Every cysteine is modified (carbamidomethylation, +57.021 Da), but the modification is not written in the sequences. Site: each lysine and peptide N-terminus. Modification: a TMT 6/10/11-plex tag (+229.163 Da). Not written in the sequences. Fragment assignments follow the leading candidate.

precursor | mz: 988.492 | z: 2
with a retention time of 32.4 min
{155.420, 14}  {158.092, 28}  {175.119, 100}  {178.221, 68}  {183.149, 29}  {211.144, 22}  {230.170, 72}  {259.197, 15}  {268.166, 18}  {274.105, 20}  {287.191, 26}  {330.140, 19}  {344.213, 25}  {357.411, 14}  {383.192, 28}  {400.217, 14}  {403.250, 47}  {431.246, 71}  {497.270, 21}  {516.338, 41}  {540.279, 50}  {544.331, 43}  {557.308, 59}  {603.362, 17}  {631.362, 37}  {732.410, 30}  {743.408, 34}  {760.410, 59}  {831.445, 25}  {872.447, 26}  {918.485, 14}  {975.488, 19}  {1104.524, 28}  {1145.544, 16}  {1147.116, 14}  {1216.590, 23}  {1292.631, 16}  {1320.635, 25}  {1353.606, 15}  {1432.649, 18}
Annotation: 175.119 (y1), 557.308 (y5), 743.408 (y7), 872.447 (y8), 1145.544 (y11), 1216.590 (y12), 1432.649 (y14), 287.191 (b1), 344.213 (b2), 431.246 (b3), 544.331 (b4), 631.362 (b5), 760.410 (b6), 831.445 (b7), 918.485 (b8), 975.488 (b9), 1104.524 (b10), 1320.635 (b12), 158.092 (y1-NH3), 330.140 (y3-NH3), 540.279 (y5-NH3), 259.197 (a1), 403.250 (a3), 516.338 (a4), 732.410 (a6), 183.149 (int(PL-CO)), 211.144 (int(PL)), 268.166 (int(PLG)), 274.105 (int(SGE)), 383.192 (int(PLGD)), 230.170 (intact tag)
ID: GGSISEASGEESVPLGDR
Match probability: 0.99
Runners-up: none
Modified residues: only the fixed ones; Formula: C78[13C]4H135N22[15N]O33; Theoretical neutral mass: 1974.9697 Da; Bonds covered: 14 of 17; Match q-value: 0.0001; Protein's organism: Mus musculus; Stretches of unproven order: P14-D17

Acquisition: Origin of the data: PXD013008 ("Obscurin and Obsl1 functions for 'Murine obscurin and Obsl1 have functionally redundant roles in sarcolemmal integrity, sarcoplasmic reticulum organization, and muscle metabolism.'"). Organism: Mus musculus. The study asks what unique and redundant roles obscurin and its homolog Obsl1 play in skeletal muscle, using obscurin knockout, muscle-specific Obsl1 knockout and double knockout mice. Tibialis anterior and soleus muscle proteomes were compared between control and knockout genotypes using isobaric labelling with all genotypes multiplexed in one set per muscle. Recorded for this sample: run type: fraction series; material: tibialis anterior muscle. Protein cleavage by trypsin. Instrument = LTQ Orbitrap Elite; fragmentation = HCD.